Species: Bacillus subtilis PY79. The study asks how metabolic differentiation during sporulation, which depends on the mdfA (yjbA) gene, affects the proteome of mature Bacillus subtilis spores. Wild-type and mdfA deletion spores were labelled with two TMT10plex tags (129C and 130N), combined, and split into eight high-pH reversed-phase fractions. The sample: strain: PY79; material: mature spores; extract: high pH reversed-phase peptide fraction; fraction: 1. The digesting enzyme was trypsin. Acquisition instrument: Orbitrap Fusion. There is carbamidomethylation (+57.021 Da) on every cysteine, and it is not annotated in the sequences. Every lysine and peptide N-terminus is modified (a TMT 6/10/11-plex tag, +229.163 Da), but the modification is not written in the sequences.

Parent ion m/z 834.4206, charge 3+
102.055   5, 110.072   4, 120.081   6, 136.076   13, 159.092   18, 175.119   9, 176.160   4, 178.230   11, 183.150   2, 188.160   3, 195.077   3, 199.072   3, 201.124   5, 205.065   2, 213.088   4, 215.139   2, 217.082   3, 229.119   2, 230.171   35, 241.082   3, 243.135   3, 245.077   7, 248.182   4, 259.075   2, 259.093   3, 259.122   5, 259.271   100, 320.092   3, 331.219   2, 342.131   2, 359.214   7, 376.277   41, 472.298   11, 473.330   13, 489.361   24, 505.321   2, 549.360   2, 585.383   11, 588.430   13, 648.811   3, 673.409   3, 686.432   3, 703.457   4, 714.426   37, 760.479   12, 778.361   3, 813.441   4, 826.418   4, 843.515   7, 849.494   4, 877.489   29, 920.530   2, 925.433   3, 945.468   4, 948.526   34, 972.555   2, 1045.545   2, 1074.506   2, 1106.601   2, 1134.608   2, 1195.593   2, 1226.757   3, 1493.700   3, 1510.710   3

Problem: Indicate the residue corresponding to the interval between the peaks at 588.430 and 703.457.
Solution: The separation is 115.027, consistent with aspartate (D) at residue mass 115.027.

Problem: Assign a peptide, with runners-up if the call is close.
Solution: EIIEYAWSDEEM(+15.99)GDVLK
ID confidence: 99%

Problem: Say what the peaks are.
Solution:
- y1, 376.277
- y2, 489.361
- y3, 588.430
- y4, 703.457
- y5, 760.479
- b1, 359.214
- b2, 472.298
- b3, 585.383
- b4, 714.426
- b5, 877.489
- b6, 948.526
- b7, 1134.608
- y4-NH3, 686.432
- y6-CH4SO, 843.515
- y7-CH4SO, 972.555
- a1, 331.219
- a5, 849.494
- a6, 920.530
- internal M(+15.99)G, 205.065
- internal IE-CO, 215.139
- internal DE-CO, 217.082
- internal EE-H2O, 241.082
- internal IE, 243.135
- internal DE, 245.077
- internal EE, 259.093
- internal M(+15.99)GD, 320.092
- immonium E, 102.055
- immonium Y, 136.076
- immonium W, 159.092
- cleaved tag, 230.171